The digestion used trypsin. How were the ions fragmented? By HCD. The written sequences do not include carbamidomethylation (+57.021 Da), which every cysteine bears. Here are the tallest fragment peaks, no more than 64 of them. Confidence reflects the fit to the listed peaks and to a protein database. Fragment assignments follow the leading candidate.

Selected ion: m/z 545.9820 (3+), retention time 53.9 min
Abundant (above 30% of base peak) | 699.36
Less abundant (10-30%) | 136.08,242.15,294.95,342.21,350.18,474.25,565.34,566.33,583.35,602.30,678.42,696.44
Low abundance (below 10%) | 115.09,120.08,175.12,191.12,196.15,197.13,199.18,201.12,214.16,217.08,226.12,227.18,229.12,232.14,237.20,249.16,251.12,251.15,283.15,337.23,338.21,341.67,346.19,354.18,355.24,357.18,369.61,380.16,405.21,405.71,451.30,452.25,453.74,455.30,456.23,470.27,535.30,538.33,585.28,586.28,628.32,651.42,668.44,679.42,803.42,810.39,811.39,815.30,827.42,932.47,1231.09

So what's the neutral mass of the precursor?
Neutral mass = 3 × (m/z − 1.00728) = 1634.924 Da.

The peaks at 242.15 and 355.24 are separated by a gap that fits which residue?
They sit 113.09 apart, and that matches leucine or isoleucine (L/I) (residue mass 113.08).

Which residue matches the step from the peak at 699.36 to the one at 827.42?
The observed gap, 128.06, agrees with the residue mass of glutamine (Q), 128.06.

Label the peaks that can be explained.
175.12 → y(1) +R
232.14 → y(2) +G
346.19 → y(3) +N
474.25 → y(4) +Q
602.30 → y(5) +Q
699.36 → y(6) +P
350.18 → y(6)++
827.42 → y(7) +Q
242.15 → b(2) +QL
355.24 → b(3) +L
583.35 → b(5) +LD
696.44 → b(6) +I
456.23 → y(4)-H2O
585.28 → y(5)-NH3
341.67 → y(6)-NH3++
810.39 → y(7)-NH3
337.23 → b(3)-H2O
338.21 → b(3)-NH3
451.30 → b(4)-NH3
565.34 → b(5)-H2O
566.33 → b(5)-NH3
678.42 → b(6)-H2O
214.16 → a(2)
199.18 → internal LL-CO
201.12 → internal LD-CO
226.12 → internal QP
227.18 → internal LL
229.12 → internal LD
342.21 → internal LLD
354.18 → internal QPQ
470.27 → internal DILQ

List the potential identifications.
QLLLDILQPQQNGR [99%]

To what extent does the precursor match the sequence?
The theoretical m/z is 545.9774, which gives an error of +8.4 ppm.

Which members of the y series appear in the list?
y1, y2, y3, y4, y5, y6 and y7.